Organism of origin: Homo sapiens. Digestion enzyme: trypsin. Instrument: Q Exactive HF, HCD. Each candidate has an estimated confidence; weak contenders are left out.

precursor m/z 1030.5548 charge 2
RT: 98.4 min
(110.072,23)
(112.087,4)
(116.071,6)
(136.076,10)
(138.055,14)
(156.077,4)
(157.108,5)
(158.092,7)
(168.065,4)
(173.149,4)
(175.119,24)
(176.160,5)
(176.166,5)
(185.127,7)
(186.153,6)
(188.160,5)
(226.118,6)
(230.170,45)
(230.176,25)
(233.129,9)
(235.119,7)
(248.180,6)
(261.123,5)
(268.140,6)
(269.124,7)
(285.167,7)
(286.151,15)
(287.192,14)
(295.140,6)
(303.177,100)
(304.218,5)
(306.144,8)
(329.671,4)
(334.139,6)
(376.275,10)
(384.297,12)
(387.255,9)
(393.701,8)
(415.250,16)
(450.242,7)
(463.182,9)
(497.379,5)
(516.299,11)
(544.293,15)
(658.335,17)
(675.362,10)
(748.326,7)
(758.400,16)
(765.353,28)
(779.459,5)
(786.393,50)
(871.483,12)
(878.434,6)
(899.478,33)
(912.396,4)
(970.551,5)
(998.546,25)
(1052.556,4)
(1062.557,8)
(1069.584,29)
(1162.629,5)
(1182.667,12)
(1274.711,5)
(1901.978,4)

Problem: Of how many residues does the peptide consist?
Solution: It has 16 residues.

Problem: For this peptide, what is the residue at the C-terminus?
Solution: That is arginine (R).

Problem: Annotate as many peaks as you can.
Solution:
- immonium R-NH3, 112.087
- immonium Y, 136.076
- y1-H2O, 157.108
- y1-NH3, 158.092
- y1, 175.119
- AL internal, 185.127
- whole tag, 230.170
- PY-CO internal, 233.129
- PY internal, 261.123
- y2-H2O, 285.167
- y2-NH3, 286.151
- b1, 287.192
- y2, 303.177
- a2, 387.255
- b2, 415.250
- PYSD internal, 463.182
- a3, 516.299
- b3, 544.293
- b4, 658.335
- y6-NH3, 748.326
- a5, 758.400
- y6, 765.353
- b5, 786.393
- a6, 871.483
- y7, 878.434
- b6, 899.478
- a7, 970.551
- b7, 998.546
- b8-NH3, 1052.556
- y9, 1062.557
- b8, 1069.584
- b9, 1182.667
- y11, 1274.711

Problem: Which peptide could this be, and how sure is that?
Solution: (tmt)-GQENQLVALIPYSDQR
How sure: 0.99

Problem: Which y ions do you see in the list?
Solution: y1, y2, y6, y7, y9 and y11.